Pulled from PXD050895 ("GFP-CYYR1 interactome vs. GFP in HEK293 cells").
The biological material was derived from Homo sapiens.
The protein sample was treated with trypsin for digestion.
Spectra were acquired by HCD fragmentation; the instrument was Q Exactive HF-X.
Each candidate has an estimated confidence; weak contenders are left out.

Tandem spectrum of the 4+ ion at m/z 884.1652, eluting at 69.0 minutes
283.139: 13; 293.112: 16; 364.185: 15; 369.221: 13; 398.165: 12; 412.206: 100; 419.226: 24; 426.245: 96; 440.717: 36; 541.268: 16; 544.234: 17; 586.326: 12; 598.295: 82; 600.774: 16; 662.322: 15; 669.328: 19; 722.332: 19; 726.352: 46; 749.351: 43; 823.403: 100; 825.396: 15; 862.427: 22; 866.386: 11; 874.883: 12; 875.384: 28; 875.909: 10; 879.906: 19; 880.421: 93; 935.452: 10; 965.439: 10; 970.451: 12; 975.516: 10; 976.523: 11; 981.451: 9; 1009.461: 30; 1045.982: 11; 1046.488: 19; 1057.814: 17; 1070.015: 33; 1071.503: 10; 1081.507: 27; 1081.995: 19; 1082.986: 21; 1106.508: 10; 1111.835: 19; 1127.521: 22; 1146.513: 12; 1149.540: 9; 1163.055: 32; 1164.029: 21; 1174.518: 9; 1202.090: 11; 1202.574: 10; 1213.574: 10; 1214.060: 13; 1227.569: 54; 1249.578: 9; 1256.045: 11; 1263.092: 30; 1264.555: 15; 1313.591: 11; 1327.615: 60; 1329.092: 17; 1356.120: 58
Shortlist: {"SLYESFVSSSDRLRELGPDGEEAEGPGAGDGPPR": "90%"}
Calculated monoisotopic mass: 3532.6342 Da
Precursor mass error: -0.7 ppm
Matched intensity: 64%
Bonds covered: 16 of 33
Protein: Negative elongation factor E (NELFE, P18615)
Observed mass: 3532.632 Da
Order taken from the database: E4-L16, G17-D19, G20-E21, P32-R34
Annotated peaks: y3+ at 369.221, y4+ at 426.245, y5+ at 541.268, y6+ at 598.295, y7+ at 669.328, y8+ at 726.352, y9+ at 823.403, y9++ at 412.206, y10+ at 880.421, y10++ at 440.717, y11+ at 1009.461, y32+++ at 1111.835, y33+++ at 1149.540, b3+ at 364.185, b16++ at 935.452, b19++ at 1070.015, b21++ at 1163.055, b22++ at 1227.569, b23++ at 1263.092, b24++ at 1327.615, b25++ at 1356.120, y10-H2O+ at 862.427, p-NH3++++ at 879.906, GPGA internal at 283.139, YE internal at 293.112, PGAGD internal at 398.165